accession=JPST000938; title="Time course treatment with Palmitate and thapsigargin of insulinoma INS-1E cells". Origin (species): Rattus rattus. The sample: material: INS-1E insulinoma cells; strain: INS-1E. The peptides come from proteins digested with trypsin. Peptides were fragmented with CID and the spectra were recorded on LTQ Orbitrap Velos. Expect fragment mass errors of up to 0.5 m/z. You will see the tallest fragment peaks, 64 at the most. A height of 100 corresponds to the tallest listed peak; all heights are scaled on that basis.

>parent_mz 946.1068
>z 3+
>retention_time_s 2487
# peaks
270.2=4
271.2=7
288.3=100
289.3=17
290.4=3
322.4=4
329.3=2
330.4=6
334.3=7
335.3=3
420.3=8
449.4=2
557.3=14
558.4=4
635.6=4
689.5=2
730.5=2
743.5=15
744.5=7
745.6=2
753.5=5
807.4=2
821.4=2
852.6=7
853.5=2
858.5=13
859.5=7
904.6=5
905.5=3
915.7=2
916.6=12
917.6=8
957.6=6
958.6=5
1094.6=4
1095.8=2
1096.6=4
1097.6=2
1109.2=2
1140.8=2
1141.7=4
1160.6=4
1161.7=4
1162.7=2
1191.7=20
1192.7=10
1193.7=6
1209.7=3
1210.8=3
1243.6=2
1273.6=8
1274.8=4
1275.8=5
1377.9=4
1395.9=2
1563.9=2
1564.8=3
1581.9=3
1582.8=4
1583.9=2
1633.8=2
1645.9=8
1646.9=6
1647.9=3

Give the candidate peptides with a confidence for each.
(itraq8)-DGM(ox)EYPFIGEGEPHVDGEPGDLR
Confidence: 99%

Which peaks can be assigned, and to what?
y2: 288.3
y11: 1191.7
y7: 743.5
y5: 557.3
y8: 858.5
b5: 916.6
y11+i: 1192.7
b8: 1273.6
b12: 1645.9
b5+i: 917.6
b1: 420.3
y2-17: 271.2
y8+i: 859.5
y7+i: 744.5
b12+i: 1646.9
y9: 957.6
y9+i: 958.6
b4: 753.5
y5+i: 558.4
y10: 1094.6
b8+i: 1274.8
y2-18: 270.2
b7: 1160.6
b7+i: 1161.7
y13: 1377.9
y15+i: 1564.8
b18(2+): 1140.8
y15: 1563.9
y10+i: 1095.8
a2: 449.4

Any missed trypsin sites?
No missed cleavages.

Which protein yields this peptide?
DnaJ homolog subfamily B member 11 (Dnajb11, Q6TUG0, Rattus norvegicus), residues 218 to 240.

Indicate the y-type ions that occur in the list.
y2, y5, y7, y8, y9, y10, y11, y13 and y15.